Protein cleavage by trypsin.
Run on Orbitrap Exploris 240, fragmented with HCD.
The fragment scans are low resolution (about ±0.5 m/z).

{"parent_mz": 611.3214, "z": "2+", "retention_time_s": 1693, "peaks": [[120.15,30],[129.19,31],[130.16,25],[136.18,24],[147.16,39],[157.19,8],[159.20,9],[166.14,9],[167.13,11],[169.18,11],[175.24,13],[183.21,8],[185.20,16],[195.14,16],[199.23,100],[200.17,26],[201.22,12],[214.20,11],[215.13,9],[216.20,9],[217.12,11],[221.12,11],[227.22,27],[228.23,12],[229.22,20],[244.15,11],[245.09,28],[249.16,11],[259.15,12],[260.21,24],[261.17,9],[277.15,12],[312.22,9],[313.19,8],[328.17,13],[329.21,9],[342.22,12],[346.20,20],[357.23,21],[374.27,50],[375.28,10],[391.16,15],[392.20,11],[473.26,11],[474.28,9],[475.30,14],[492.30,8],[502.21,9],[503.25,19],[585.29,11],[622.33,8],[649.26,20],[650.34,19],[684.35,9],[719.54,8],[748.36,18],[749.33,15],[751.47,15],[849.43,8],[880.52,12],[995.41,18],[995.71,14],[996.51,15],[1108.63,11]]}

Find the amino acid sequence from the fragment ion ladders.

The neutral mass of the precursor (m/z 611.3214, 2+) is 1220.628 Da.

y ions, from the C-terminus, starting at water plus a proton (19.018):
y1 147.16: +128.14 = K/Q
y2 260.21: +113.05 = L/I
y3 374.27: +114.06 = N
y4 503.25: +128.98 = E
y5 650.34: +147.09 = F
y6 751.47: +101.13 = T
y7 880.52: +129.05 = E
y8 995.41: +114.89 = D
y9 1108.63: +113.22 = L/I
Subtract the last y ion from the whole peptide (MH+): 113.01 = L/I

b ions in order from the N-terminus, measured from a proton (1.007):
b2 227.22: +226.21 = a gap that may be E + P, or L/I + L/I (this step gives no order)
b3 342.22: +115.00 = D

Peptide matched to the spectrum: ILDETFENIK, computed mass 1220.629 Da. The ladders do not distinguish L from I or K from Q.

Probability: 99%
Identified fragments: a2 at 199.23, y3 at 374.27, y1 at 147.16, y1-H2O at 129.19, imm F at 120.15, b2 at 227.22, y2 at 260.21, y3-NH3 at 357.23, y4 at 503.25, y5 at 650.34, y8 at 995.41, y6 at 751.47, b3 at 342.22, y7 at 880.52, y9 at 1108.63, y3+i at 375.28